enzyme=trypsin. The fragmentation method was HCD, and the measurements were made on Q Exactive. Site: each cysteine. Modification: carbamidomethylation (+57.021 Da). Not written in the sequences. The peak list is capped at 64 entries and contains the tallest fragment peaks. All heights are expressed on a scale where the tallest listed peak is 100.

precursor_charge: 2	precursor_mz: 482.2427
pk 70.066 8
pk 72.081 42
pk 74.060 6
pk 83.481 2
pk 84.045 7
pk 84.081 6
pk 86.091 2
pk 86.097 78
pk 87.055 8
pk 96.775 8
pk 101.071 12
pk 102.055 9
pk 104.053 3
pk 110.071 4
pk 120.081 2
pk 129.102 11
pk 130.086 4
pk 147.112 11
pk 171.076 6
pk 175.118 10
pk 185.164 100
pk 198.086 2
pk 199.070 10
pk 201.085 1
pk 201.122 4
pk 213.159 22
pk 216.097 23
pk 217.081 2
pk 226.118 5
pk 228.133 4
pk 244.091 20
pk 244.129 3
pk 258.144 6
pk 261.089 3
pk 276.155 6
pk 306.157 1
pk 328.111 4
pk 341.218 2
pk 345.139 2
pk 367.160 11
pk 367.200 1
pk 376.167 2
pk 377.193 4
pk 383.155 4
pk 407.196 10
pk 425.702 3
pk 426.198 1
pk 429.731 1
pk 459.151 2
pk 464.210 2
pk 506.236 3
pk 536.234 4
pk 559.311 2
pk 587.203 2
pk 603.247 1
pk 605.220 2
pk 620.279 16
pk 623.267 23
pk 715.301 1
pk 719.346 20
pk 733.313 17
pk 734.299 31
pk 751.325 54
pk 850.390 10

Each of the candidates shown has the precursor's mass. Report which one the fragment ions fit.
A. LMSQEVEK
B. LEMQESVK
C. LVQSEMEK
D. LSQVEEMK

Option C. Totals of matched b and y ions: 5 for A, 3 for B, 11 for C and 6 for D.

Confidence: 99%
Peak annotations:
| m/z | ion |
|---|---|
| 72.081 | imm V |
| 84.045 | imm E-18 |
| 84.081 | imm K-17 |
| 86.097 | imm L/I |
| 101.071 | imm Q |
| 102.055 | imm E |
| 104.053 | imm M |
| 129.102 | y1-18 |
| 130.086 | y1-17 |
| 147.112 | y1 |
| 185.164 | a2 |
| 198.086 | internal QS-18 |
| 199.070 | internal SE-18 |
| 213.159 | b2 |
| 216.097 | internal QS |
| 217.081 | internal SE |
| 228.133 | internal VQ |
| 258.144 | y2-18 |
| 261.089 | internal EM |
| 276.155 | y2 |
| 341.218 | b3 |
| 345.139 | internal QSE |
| 367.160 | y6-18(2+) |
| 376.167 | y6(2+) |
| 407.196 | y3 |
| 425.702 | y7(2+) |
| 536.234 | y4 |
| 623.267 | y5 |
| 733.313 | y6-18 |
| 734.299 | y6-17 |
| 751.325 | y6 |
| 850.390 | y7 |